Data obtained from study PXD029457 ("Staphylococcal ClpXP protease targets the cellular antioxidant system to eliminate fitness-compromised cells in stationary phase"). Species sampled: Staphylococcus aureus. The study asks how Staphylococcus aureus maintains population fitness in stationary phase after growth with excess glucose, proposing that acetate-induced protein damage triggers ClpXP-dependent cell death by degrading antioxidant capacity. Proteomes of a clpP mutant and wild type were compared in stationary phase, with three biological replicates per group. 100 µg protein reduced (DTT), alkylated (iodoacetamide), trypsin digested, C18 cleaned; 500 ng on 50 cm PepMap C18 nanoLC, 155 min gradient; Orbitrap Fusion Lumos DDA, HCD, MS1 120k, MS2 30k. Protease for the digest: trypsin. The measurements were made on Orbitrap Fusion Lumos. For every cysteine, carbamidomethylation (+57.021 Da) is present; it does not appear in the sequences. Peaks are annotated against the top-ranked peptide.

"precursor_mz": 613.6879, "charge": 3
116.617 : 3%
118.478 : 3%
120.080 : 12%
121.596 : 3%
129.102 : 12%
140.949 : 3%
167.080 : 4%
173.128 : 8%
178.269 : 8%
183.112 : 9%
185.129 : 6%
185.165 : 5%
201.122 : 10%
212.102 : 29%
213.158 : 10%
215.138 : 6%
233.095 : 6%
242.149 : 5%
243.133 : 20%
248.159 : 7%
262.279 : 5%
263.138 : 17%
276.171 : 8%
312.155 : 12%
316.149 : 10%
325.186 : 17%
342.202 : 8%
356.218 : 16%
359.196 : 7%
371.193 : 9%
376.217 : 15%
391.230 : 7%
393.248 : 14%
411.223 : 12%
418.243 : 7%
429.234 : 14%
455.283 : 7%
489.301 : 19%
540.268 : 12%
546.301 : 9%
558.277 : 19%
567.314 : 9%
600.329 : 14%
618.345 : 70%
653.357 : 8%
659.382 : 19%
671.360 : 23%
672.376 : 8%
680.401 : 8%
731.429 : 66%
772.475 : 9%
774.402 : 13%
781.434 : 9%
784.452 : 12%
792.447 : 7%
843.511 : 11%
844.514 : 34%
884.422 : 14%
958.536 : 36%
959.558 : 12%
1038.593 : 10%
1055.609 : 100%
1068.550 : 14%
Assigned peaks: 248.159 y_2 +TK, 376.217 y_3 +Q, 489.301 y_4 +I, 618.345 y_5 +E, 731.429 y_6 +I, 844.514 y_7 +L, 1055.609 y_9 +PN, 201.122 b_2 +IS, 429.234 b_4 +EV, 671.360 b_6 +LE, 784.452 b_7 +L, 129.102 y_1-H2O, 359.196 y_3-NH3, 600.329 y_5-H2O, 183.112 b_2-H2O, 312.155 b_3-H2O, 411.223 b_4-H2O, 173.128 a_2, 185.165 int(VL-CO), 212.102 int(PN), 213.158 int(VL), 215.138 int(LE-CO), 242.149 int(IQ), 243.133 int(LE), 316.149 int(SEV), 325.186 int(LPN), 342.202 int(EVL), 356.218 int(LEL), 371.193 int(EIQ), 455.283 int(VLEL), 567.314 int(PNLIE), 680.401 int(PNLIEI)
Likeliest peptide: ISEVLELPNLIEIQTK [0.98]
Elemental formula: C83H143N19O27
Calculated monoisotopic mass: 1838.0401 Da
Mass error: +1.0 ppm
Cleavages seen: 10 of 15
Measured neutral mass: 1838.042 Da